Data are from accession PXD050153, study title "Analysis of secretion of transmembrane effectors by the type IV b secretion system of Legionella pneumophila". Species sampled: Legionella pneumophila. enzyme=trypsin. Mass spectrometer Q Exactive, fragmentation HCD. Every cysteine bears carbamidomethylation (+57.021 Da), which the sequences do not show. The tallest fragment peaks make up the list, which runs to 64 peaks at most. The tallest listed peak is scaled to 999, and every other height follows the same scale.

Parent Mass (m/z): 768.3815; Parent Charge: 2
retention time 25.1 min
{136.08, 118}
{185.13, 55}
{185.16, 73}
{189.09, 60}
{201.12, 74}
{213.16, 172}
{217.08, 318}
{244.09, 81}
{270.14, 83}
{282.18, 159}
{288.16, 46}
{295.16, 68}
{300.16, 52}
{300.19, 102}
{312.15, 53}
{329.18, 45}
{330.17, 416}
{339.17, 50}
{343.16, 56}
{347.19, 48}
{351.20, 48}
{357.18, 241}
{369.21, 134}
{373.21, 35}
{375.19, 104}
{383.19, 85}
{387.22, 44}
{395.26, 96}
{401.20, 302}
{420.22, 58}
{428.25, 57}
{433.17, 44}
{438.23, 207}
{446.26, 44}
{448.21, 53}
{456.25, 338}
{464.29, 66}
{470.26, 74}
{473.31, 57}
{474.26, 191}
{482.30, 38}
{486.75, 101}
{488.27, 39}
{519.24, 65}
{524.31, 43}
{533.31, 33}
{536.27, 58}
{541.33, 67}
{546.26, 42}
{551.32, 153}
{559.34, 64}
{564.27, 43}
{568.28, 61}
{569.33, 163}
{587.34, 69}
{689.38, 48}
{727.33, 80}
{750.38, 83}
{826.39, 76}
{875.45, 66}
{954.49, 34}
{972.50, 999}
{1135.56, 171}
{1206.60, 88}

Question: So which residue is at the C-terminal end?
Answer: K, that is, lysine.

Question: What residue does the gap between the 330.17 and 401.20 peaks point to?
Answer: A gap of 71.03 fits alanine (A), residue mass 71.04.

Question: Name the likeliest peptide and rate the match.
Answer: SELAYPGESEGGIVK - 99%

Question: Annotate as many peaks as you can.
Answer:
| m/z | ion |
|---|---|
| 136.08 | Y immonium |
| 185.13 | int LA |
| 185.16 | int IV-CO |
| 189.09 | a2 |
| 213.16 | int IV |
| 217.08 | b2 |
| 244.09 | int EGG |
| 312.15 | b3-H2O |
| 330.17 | b3 |
| 357.18 | int EGGI |
| 373.21 | a4 |
| 383.19 | b4-H2O |
| 401.20 | b4 |
| 473.31 | y5 |
| 486.75 | y10^2+ |
| 536.27 | a5 |
| 546.26 | b5-H2O |
| 564.27 | b5 |
| 568.28 | y11^2+ |
| 689.38 | y7 |
| 875.45 | y9 |
| 954.49 | y10-H2O |
| 972.50 | y10 |
| 1135.56 | y11 |
| 1206.60 | y12 |

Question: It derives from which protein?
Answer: Peptidoglycan D,D-transpeptidase FtsI (ftsI_1, A0A129GGN6), residues 373 to 387; the same sequence is also encoded elsewhere (other genes: 1).

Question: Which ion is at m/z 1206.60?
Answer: That's y12 at m/z 1206.60, in other words the last 12 residues (AYPGESEGGIVK), charge 1+.